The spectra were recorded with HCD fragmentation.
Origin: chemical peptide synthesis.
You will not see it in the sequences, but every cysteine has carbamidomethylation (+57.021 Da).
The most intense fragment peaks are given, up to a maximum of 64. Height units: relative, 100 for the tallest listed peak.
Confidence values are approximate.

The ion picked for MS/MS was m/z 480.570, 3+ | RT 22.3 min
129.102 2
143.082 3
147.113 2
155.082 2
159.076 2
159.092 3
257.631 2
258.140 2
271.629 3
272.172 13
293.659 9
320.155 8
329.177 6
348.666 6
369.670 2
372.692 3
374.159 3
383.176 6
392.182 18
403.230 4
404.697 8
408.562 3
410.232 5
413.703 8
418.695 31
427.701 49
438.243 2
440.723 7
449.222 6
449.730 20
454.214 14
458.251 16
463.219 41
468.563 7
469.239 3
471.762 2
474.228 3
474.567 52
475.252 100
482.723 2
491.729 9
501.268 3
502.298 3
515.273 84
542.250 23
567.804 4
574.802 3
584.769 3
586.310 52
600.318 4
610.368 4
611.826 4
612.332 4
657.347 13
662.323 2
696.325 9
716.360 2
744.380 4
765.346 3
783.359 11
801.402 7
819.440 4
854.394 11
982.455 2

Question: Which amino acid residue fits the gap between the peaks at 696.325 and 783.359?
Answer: Peak-to-peak difference 87.034; matches serine (S), residue mass 87.032.

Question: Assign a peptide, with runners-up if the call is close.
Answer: GCRPAPGSAAGWPR 99%

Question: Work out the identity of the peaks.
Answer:
272.17: y(2) +PR
458.25: y(3) +W
515.27: y(4) +G
258.14: y(4)²⁺
586.31: y(5) +A
293.66: y(5)²⁺
657.35: y(6) +A
329.18: y(6)²⁺
744.38: y(7) +S
372.69: y(7)²⁺
801.40: y(8) +G
449.73: y(9)²⁺ +P
611.83: y(12)²⁺ +RPA
374.16: b(3) +GCR
542.25: b(5) +PA
271.63: b(5)²⁺
320.16: b(6)²⁺ +P
696.33: b(7) +G
348.67: b(7)²⁺
783.36: b(8) +S
392.18: b(8)²⁺
854.39: b(9) +A
427.70: b(9)²⁺
463.22: b(10)²⁺ +A
982.46: b(11) +G
491.73: b(11)²⁺
584.77: b(12)²⁺ +W
440.72: y(9)-H2O²⁺
765.35: b(8)-H2O
383.18: b(8)-H2O²⁺
418.70: b(9)-H2O²⁺
454.21: b(10)-H2O²⁺
482.72: b(11)-H2O²⁺
474.57: parent-H2O³⁺
143.08: int. AA
155.08: int. PG
159.08: int. SA
159.09: immonium W
612.33: y(12)²⁺ iso1

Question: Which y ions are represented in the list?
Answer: y2, y3, y4, y5, y6, y7, y8, y9 and y12.

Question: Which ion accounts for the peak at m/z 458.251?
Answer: The ion observed at m/z 458.251 is y(3). It represents the last 3 residues (WPR), charge 1+.